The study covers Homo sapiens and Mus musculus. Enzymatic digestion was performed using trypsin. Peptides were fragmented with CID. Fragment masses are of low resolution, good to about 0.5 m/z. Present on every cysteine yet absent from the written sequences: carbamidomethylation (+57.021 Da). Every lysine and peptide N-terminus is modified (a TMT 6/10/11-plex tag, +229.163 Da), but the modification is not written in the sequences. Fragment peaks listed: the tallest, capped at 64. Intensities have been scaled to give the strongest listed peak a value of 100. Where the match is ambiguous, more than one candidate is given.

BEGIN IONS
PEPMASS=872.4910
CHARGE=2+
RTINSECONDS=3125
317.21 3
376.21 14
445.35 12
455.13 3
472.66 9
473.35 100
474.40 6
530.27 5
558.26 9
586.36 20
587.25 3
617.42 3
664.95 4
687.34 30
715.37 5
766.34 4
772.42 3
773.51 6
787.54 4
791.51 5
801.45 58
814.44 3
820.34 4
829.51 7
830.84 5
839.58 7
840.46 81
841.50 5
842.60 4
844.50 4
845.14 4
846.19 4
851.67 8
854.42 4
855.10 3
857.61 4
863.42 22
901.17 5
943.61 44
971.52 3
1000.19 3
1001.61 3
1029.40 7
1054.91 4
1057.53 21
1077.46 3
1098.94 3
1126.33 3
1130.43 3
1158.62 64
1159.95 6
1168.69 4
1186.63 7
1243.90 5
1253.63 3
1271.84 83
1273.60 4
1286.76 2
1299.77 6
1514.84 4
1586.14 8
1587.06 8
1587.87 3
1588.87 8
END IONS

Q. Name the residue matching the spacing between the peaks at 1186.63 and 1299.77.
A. The spacing of 113.14 matches leucine or isoleucine (L/I), whose residue mass is 113.08.

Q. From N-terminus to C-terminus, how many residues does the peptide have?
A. Residue count: 11.

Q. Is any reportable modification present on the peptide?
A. Negative.

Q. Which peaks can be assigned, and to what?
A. [(376.21, "y1 +K"), (473.35, "y2 +P"), (586.36, "y3 +I"), (715.37, "y4 +E"), (943.61, "y6 +PM"), (472.66, "y6^2+"), (1057.53, "y7 +N"), (1186.63, "y8 +E"), (1299.77, "y9 +L"), (317.21, "b1 +S"), (445.35, "b2 +Q"), (558.26, "b3 +L"), (687.34, "b4 +E"), (801.45, "b5 +N"), (1029.40, "b7 +PM"), (1158.62, "b8 +E"), (1271.84, "b9 +I"), (829.51, "y5-NH3"), (1168.69, "y8-H2O"), (1253.63, "b9-H2O"), (530.27, "a3"), (773.51, "a5"), (1001.61, "a7"), (863.42, "p-H2O^2+"), (474.40, "y2 iso1"), (587.25, "y3 iso1")]

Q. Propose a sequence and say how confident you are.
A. SQLENPMEIPK
Conf.: high

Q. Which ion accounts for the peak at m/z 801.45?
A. It is b5 at m/z 801.45: the first 5 residues (SQLEN), charge 1+.

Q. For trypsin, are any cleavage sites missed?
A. Zero.